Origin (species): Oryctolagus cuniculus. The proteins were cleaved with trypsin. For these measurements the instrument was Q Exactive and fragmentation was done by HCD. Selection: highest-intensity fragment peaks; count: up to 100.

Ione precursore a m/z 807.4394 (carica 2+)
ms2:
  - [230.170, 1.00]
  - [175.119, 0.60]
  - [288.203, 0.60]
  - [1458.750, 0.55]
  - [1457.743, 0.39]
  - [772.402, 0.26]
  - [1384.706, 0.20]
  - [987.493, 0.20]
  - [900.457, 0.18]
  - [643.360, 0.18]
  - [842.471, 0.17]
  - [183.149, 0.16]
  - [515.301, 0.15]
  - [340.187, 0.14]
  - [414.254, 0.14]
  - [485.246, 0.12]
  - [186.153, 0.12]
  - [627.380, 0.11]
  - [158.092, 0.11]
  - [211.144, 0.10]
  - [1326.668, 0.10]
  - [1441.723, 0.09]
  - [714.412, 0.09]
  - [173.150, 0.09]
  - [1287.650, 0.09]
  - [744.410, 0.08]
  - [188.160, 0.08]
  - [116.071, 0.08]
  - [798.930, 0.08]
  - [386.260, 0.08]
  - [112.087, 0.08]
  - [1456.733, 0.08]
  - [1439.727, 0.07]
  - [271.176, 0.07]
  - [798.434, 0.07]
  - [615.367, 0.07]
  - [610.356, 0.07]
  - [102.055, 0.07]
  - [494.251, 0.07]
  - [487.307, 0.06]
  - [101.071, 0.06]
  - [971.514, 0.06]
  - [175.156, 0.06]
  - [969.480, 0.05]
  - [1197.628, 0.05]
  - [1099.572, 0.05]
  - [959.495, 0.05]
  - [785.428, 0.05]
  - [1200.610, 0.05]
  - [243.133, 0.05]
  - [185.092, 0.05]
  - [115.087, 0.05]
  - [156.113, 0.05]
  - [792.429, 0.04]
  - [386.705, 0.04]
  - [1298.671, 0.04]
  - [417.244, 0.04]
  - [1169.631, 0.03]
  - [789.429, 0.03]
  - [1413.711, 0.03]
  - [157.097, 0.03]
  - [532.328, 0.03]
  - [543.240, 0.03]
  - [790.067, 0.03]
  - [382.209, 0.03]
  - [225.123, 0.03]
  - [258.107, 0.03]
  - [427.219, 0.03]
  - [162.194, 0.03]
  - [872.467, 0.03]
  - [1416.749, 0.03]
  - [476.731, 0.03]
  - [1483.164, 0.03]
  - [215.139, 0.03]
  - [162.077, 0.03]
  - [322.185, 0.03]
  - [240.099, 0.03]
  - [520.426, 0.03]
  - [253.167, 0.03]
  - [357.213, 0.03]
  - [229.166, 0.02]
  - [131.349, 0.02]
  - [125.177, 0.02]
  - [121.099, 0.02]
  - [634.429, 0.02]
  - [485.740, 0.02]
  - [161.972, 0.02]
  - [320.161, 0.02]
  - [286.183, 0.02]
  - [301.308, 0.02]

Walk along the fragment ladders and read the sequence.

The precursor ion at m/z 807.4394 carries charge 2+, so its neutral mass is 1612.864 Da.

Stepping through the y ions from the C-terminus, beginning from water plus a proton (19.018):
y1 175.119: +156.101 = R
y2 288.203: +113.084 = L/I
y3 417.244: +129.041 = E
y5 627.380: +210.136 = possibly L/I + P (order not shown)
y6 714.412: +87.032 = S
y7 842.471: +128.059 = Q
y8 971.514: +129.043 = E
y9 1099.572: +128.058 = Q
y10 1200.610: +101.038 = T
y11 1287.650: +87.040 = S
From: last y ion; to: whole peptide (MH+); difference: 326.22 = P with the terminal +229.16

From the N-terminus, the b series, with one proton (1.007) as its origin:
b2 414.254: +413.247 = possibly P + S, after taking off the terminal +229.16 (order not shown)
b3 515.301: +101.047 = T
b4 643.360: +128.059 = Q
b5 772.402: +129.042 = E
b6 900.457: +128.055 = Q
b7 987.493: +87.036 = S
b9 1197.628: +210.135 = possibly L/I + P (order not shown)
b10 1326.668: +129.040 = E
Between the last b ion and the whole peptide (MH+ - H2O): 269.19 = possibly L/I + R (order not shown)

Reading, N- to C-terminus: (tmt)-PSTQEQS(210.135 Da)ELR (unresolved stretches are given as masses). Mass does not tell L from I, so L stands for either.

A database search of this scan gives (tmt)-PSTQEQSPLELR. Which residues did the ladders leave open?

Gap 210.135 -> PL (210.137)
The whole peptide comes to 1612.862 Da, against 1612.864 measured.

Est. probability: 99%
Assignments:
m/z 230.17: whole tag
m/z 175.12: y1
m/z 288.20: y2
m/z 772.40: b5
m/z 987.49: b7
m/z 900.46: b6
m/z 643.36: b4
m/z 842.47: y7
m/z 183.15: internal-PL-CO
m/z 515.30: b3
m/z 340.19: internal-PLE
m/z 414.25: b2
m/z 627.38: y5
m/z 158.09: y1-NH3
m/z 211.14: internal-PL
m/z 1326.67: b10
m/z 714.41: y6
m/z 1287.65: y11
m/z 744.41: a5
m/z 798.93: precursor-NH3^2
m/z 386.26: a2
m/z 112.09: imm(R-NH3)
m/z 271.18: y2-NH3
m/z 798.43: precursor-H2O^2
m/z 615.37: a4
m/z 610.36: y5-NH3
m/z 102.06: imm(E)
m/z 487.31: a3
m/z 101.07: imm(Q)
m/z 971.51: y8
m/z 969.48: b7-H2O
m/z 1197.63: b9
m/z 1099.57: y9
m/z 959.50: a7
m/z 1200.61: y10
m/z 243.13: internal-LE
m/z 185.09: internal-SP
m/z 1298.67: a10
m/z 417.24: y3
m/z 1169.63: a9
m/z 157.10: internal-SP-CO
m/z 225.12: internal-LE-H2O
m/z 258.11: internal-QE
m/z 427.22: internal-SPLE
m/z 872.47: a6
m/z 215.14: internal-LE-CO
m/z 240.10: internal-QE-H2O